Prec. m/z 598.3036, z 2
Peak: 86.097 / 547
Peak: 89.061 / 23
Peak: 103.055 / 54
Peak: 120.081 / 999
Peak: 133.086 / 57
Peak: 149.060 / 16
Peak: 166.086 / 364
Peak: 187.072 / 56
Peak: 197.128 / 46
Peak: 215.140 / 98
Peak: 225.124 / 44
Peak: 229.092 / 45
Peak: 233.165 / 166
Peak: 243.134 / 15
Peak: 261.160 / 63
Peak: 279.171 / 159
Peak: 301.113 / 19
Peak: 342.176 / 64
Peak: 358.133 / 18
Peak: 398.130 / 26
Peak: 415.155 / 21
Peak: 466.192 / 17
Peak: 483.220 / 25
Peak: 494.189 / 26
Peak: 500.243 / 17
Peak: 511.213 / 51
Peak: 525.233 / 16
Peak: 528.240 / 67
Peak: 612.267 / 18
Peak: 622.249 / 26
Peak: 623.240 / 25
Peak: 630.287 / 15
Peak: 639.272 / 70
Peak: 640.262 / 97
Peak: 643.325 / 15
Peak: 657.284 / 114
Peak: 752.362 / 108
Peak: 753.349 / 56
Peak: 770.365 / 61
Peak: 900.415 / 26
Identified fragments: imm(L/I) (86.097) | imm(F) (120.081) | y1 (166.086) | int GE (187.072) | a2 (215.140) | b2-H2O (225.124) | int NN (229.092) | b2 (243.134) | y2-H2O (261.160) | y2 (279.171) | int GEN (301.113) | int NNI (342.176) | int ENN (358.133) | int GENN (415.155) | b5-H2O (525.233) | b6-H2O (639.272) | b6-NH3 (640.262) | b6 (657.284) | b7-H2O (752.362) | b7 (770.365) | b8-NH3 (900.415)
Sequences that fit:
* EIGENNIFLF, probability 99%
Calculated mass: 1194.5921 Da
Order not fixed by the main ion series: E1-I2, G3-N6

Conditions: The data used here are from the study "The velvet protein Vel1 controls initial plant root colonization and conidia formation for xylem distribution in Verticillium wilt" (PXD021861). Biological source: Verticillium dahliae JR2. Experimental condition: strain: JR2; material: mycelium; medium: potato dextrose medium; time: 72 h growth; extract: GFP-Trap affinity pull-down. The digest was prepared with trypsin. MS instrument: Q Exactive HF. Charge deconvolution was applied to those fragments whose charge was readable.